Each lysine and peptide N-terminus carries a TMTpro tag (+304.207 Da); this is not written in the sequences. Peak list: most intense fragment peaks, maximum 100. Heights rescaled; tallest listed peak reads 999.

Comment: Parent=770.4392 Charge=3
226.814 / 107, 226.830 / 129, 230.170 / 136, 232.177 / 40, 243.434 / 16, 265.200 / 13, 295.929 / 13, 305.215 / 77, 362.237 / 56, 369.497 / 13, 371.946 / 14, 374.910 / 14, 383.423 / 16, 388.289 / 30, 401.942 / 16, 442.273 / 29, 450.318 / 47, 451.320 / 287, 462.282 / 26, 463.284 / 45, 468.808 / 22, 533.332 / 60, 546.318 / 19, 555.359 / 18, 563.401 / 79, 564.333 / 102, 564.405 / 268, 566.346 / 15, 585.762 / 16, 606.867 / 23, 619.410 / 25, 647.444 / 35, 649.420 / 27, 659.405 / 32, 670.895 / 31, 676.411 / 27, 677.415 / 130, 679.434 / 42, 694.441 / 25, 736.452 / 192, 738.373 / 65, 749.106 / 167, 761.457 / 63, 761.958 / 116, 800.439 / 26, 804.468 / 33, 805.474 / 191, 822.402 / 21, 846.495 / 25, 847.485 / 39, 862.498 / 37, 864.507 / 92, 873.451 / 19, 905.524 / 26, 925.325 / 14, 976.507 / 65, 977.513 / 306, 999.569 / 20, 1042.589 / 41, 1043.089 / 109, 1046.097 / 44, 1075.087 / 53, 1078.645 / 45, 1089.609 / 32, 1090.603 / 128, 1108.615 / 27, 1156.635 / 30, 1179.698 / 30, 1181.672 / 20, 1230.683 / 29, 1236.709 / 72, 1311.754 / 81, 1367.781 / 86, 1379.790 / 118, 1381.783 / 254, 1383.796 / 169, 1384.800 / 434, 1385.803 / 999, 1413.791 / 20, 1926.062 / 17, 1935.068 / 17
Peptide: KQAEFQEEM[+15.9949]LK
Reliability: 0.90
Modifications: oxidation on M9
Calculated monoisotopic mass: 2308.2919 Da
Error: +1.7 ppm
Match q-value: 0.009
From protein: OmpH protein (ompH, Q6MMX8)
Measured neutral mass: 2308.296 Da
Peak assignments: 305.22 [cleaved tag] | 451.32 [y1] | 468.81 [b3++] | 533.33 [b4++] | 564.41 [y2] | 606.87 [b5++] | 647.44 [y3-CH4SO] | 670.90 [b6++] | 749.11 [prec-CH4SO+++] | 873.45 [b9++] | 905.52 [y5-CH4SO]
Another precursor seems to contribute: GTTLQGDLK [z=2] - 463.28 [b2] | 564.33 [b3] | 677.42 [b4] | 679.43 [y3] | 736.45 [y4] | 805.47 [b5] | 862.50 [b6] | 864.51 [y5] | 1078.65 [y7] | 1090.60 [b8] | 1179.70 [y8]

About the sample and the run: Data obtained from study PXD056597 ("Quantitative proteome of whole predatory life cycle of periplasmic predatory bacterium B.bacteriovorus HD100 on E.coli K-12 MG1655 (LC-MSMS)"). The biological material was derived from Bdellovibrio bacteriovorus HD100. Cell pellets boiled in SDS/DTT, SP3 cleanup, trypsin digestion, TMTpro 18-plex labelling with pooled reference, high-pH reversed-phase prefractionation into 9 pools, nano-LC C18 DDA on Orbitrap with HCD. Experimental condition: strain: HD100 and K-12 MG1655; material: cell pellet; genotype: wild type; medium: Ca/HEPES buffer. The digest was prepared with trypsin. Instrument used: Orbitrap Fusion Lumos.